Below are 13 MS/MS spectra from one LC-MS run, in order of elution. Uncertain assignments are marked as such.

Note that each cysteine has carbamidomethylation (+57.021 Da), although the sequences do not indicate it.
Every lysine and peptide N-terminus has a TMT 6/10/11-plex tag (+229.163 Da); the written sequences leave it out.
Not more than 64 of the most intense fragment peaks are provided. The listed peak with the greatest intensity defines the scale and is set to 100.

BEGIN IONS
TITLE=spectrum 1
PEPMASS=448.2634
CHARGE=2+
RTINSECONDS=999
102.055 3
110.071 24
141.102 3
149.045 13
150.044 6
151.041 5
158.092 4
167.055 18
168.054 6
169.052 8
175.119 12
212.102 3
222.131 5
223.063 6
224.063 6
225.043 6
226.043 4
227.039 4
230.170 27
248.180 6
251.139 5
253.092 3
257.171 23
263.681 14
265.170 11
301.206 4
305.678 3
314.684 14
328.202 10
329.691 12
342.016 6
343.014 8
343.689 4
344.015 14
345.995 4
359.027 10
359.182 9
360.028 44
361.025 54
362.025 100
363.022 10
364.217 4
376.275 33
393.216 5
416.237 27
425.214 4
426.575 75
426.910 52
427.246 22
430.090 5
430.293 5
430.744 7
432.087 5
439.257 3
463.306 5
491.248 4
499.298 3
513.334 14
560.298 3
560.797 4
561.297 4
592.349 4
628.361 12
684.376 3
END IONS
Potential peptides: not identified

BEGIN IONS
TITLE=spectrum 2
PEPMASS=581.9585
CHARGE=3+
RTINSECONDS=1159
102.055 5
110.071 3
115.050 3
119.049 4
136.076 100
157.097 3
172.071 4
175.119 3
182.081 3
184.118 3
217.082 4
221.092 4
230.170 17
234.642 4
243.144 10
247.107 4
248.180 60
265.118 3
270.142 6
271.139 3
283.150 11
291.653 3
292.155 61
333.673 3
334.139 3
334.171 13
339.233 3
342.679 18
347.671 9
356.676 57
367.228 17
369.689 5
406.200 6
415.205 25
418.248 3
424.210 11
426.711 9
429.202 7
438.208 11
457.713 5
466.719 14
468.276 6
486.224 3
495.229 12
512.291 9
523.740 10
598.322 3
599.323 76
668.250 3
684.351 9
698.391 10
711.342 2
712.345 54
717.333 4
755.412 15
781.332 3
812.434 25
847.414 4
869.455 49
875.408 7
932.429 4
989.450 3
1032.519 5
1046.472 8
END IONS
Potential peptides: not identified

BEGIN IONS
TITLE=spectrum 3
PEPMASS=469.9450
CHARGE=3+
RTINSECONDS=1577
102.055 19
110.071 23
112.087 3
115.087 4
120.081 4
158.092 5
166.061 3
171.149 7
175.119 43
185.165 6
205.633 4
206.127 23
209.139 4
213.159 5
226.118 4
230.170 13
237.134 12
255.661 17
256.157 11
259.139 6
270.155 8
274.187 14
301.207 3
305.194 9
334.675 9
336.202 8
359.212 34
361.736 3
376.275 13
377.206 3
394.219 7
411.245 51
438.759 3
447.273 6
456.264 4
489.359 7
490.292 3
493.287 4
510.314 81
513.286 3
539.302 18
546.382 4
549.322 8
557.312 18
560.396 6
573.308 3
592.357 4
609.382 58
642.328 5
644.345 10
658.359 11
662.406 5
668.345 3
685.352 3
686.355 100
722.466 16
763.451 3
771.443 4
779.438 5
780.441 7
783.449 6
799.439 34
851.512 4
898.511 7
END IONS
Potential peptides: unidentified

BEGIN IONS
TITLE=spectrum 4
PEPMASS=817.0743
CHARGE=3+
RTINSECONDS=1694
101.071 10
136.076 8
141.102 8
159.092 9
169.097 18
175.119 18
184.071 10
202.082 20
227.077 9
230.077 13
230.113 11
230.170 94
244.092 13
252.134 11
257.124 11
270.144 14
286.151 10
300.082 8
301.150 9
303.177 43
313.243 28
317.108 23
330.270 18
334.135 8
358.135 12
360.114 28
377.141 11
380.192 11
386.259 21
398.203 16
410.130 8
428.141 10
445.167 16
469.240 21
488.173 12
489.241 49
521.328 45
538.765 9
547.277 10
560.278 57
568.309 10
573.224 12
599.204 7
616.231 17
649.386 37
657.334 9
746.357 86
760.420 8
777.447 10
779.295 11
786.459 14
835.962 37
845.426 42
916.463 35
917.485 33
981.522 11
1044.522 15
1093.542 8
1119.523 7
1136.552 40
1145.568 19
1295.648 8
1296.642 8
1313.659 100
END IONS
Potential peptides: no reliable match

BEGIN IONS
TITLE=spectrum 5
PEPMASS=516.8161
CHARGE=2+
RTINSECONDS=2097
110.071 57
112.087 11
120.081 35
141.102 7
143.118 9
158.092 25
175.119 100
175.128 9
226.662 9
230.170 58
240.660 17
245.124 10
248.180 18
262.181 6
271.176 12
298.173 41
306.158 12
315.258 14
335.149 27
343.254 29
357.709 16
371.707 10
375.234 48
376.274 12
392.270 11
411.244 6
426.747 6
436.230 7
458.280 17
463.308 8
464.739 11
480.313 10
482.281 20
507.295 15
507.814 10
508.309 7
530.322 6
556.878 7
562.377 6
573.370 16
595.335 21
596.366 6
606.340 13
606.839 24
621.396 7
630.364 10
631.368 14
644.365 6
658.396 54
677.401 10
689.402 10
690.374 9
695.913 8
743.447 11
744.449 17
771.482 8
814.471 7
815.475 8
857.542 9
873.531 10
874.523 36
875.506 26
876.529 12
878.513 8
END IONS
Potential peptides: {"LLSDLSR": 0.40}
Explained peaks: {"112.087": "imm(R-NH3)", "158.092": "y1-NH3", "175.119": "y1", "230.170": "whole tag", "245.124": "y2-NH3", "315.258": "a1", "343.254": "b1", "375.234": "y3", "507.814": "parent-H2O²⁺", "658.396": "b4", "690.374": "y6", "771.482": "b5"}

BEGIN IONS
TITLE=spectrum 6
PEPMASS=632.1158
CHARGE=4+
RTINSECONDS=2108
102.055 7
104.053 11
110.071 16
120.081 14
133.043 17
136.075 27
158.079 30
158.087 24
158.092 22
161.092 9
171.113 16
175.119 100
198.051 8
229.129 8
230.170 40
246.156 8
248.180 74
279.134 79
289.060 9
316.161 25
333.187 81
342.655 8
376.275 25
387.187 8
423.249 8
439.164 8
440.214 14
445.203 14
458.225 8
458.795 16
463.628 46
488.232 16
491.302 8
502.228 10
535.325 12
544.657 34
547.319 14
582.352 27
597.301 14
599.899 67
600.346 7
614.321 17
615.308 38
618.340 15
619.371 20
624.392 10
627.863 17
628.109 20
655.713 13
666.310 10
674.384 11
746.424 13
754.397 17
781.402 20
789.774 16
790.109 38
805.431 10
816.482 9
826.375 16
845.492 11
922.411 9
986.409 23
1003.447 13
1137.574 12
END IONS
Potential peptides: {"KITDKDNEIYGICLR": 0.75}
Explained peaks: {"102.055": "imm(E)", "133.043": "imm(C(cam))", "136.075": "imm(Y)", "158.092": "y1-NH3", "175.119": "y1", "230.170": "whole tag", "458.795": "b4²⁺", "463.628": "b6³⁺", "544.657": "b8³⁺", "582.352": "b9³⁺", "618.340": "y5", "627.863": "parent-NH3⁴⁺", "628.109": "parent-NH3⁴⁺ isotope", "655.713": "b11³⁺", "781.402": "y6", "805.431": "y11²⁺", "816.482": "b8²⁺", "1137.574": "y9"}

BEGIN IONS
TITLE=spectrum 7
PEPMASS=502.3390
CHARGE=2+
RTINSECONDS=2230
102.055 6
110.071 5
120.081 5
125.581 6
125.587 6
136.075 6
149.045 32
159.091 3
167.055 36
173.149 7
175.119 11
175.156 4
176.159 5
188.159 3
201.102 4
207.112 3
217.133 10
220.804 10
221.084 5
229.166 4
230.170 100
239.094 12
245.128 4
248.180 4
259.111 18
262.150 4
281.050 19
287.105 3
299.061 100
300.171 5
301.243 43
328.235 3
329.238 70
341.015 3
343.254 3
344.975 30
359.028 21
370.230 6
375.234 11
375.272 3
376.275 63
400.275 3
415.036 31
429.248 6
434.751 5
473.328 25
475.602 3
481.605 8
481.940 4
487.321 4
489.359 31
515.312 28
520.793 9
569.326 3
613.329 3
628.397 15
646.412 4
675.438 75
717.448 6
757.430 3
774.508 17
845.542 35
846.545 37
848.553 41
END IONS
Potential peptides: no reliable match

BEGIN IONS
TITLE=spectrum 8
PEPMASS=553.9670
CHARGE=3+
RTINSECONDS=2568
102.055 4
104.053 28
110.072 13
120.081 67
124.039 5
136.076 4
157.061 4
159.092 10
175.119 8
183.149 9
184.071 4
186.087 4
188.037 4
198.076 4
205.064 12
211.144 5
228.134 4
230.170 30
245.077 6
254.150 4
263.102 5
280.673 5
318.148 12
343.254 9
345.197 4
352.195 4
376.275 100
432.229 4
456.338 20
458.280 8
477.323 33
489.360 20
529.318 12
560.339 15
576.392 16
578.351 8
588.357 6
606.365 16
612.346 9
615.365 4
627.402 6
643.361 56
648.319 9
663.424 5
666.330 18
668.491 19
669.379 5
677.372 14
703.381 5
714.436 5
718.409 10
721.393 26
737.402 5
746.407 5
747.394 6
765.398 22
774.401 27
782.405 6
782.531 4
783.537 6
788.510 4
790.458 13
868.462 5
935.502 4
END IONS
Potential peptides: no confident match

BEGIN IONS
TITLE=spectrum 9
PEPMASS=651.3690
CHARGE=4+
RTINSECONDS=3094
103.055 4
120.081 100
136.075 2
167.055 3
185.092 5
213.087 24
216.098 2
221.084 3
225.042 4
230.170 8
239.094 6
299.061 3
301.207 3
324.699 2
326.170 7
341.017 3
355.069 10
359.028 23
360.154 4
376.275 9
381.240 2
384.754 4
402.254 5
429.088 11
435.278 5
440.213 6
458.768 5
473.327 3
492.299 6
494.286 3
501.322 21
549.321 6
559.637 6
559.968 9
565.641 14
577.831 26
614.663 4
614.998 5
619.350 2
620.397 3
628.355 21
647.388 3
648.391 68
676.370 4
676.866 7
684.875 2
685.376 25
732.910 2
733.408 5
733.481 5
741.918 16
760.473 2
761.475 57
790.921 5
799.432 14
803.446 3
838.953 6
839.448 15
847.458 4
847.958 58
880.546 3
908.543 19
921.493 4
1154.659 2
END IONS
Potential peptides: none found

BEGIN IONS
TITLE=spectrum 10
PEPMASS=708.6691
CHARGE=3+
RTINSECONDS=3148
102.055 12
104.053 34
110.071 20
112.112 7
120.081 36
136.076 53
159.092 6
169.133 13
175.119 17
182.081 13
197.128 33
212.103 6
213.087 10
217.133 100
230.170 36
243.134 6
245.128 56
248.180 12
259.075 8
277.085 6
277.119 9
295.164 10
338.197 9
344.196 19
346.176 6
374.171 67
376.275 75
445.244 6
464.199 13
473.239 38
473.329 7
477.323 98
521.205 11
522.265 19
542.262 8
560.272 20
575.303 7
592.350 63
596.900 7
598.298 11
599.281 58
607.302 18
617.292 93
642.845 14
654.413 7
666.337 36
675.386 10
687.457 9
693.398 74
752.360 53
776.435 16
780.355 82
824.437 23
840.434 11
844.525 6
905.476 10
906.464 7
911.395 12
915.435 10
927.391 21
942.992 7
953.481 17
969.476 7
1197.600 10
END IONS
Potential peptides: no confident match

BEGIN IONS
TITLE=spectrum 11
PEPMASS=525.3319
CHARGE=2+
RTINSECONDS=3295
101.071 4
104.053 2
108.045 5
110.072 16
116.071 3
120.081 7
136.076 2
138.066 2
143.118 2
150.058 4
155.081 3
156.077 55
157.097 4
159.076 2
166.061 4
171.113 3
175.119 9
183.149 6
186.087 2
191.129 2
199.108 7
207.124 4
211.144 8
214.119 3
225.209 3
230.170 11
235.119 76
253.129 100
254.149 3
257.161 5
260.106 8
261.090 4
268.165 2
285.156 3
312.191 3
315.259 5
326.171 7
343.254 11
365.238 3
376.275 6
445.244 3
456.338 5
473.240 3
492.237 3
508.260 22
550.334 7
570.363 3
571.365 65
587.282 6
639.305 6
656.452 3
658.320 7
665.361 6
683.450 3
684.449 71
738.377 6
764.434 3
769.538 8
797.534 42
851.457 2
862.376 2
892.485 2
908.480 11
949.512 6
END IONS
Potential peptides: no confident match

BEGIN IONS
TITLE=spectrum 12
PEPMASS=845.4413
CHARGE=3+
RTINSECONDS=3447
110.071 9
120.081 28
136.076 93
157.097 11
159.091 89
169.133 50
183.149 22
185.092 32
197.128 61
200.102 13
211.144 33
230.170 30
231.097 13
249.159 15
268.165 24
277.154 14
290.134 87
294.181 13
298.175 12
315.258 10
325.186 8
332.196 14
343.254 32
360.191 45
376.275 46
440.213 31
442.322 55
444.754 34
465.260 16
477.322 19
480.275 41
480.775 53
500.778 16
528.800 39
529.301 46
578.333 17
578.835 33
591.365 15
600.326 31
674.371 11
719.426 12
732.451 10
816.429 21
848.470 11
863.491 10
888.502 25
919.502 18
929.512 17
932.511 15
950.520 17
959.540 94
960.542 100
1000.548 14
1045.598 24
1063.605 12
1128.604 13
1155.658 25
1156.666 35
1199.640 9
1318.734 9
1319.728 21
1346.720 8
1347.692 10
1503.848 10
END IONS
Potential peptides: {"SLQEEIAQAFCSGALSPLLPSS": 0.90}
Explained peaks: {"120.081": "imm(F)", "230.170": "whole tag", "290.134": "y3", "816.429": "b5", "929.512": "b6", "1000.548": "b7", "1128.604": "b8", "1199.640": "b9", "1346.720": "b10"}
Looks chimeric with: LFEIMSIPLNDIAEQNTK, 3+, precursor 845.47. Ions: y1 376.275, y2 477.322, y3 591.365, y4 719.426, b4 732.451, y5 848.470, b5 863.491, y6 919.502, b6 950.520, b7 1063.605

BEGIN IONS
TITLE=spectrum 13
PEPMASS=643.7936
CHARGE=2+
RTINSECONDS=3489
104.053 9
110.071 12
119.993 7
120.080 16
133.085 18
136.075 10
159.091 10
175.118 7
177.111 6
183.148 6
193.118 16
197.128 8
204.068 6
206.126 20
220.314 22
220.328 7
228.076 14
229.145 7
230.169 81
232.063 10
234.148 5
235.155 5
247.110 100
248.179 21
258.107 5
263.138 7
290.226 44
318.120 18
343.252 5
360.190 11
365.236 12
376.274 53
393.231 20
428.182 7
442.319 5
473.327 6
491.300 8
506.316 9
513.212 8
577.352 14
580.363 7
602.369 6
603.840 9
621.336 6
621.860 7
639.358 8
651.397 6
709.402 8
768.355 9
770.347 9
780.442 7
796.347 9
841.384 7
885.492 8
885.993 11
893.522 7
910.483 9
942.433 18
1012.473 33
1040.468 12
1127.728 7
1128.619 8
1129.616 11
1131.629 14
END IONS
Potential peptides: no confident match

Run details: Species: Oceanidesulfovibrio marinus. Sample details: run type: fraction series; strain: CS1; material: cells. Protein digestion was performed with trypsin. Acquisition details: instrument Q Exactive Plus, fragmentation HCD.